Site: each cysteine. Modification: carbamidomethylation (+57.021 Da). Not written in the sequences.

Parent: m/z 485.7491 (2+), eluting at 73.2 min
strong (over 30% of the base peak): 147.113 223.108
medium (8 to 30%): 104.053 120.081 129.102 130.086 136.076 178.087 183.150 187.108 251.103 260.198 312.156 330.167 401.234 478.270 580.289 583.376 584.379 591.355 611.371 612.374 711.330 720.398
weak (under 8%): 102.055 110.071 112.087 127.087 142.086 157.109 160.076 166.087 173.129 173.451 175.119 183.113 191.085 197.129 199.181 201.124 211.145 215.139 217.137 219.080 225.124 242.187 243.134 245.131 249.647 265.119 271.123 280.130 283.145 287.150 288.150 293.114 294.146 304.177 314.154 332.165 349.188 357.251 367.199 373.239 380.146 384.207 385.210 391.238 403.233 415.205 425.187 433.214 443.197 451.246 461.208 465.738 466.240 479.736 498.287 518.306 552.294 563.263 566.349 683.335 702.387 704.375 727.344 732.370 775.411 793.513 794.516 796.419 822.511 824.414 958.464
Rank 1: SYEISMLK
ID confidence: secure
Error: -0.5 ppm
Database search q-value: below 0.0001
Species: Fusobacterium nucleatum
Precursor neutral mass: 969.484 Da
Fragment matches: y(1)+ at 147.11; y(2)+ at 260.20; y(3)+ at 391.24; y(4)+ at 478.27; y(5)+ at 591.36; y(6)+ at 720.40; b(2)+ at 251.10; b(3)+ at 380.15; y(1)-H2O+ at 129.10; y(1)-NH3+ at 130.09; y(2)-H2O+ at 242.19; y(6)-H2O+ at 702.39; a(2)+ at 223.11; EIS-H2O internal at 312.16; ISM-H2O internal at 314.15; EIS internal at 330.17; ISM internal at 332.17; EISM internal at 461.21; imm. E at 102.06; imm. M at 104.05; imm. Y at 136.08
Probably mixed in: RMLPIPLK, charge 2, m/z 484.31; its peaks: b(2)+ at 288.15; y(3)+ at 357.25; b(3)+ at 401.23; b(4)+ at 498.29; b(5)+ at 611.37

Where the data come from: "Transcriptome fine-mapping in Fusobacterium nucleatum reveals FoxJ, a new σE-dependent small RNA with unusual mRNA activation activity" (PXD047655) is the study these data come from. The analysed material came from Fusobacterium nucleatum subsp. nucleatum ATCC 23726. Conditions of this sample: strain: ATCC 23726; material: cells; genome: NZ_CP028109.1. Proteolytic enzyme: trypsin. MS2 spectra: HCD, acquired on Orbitrap Fusion.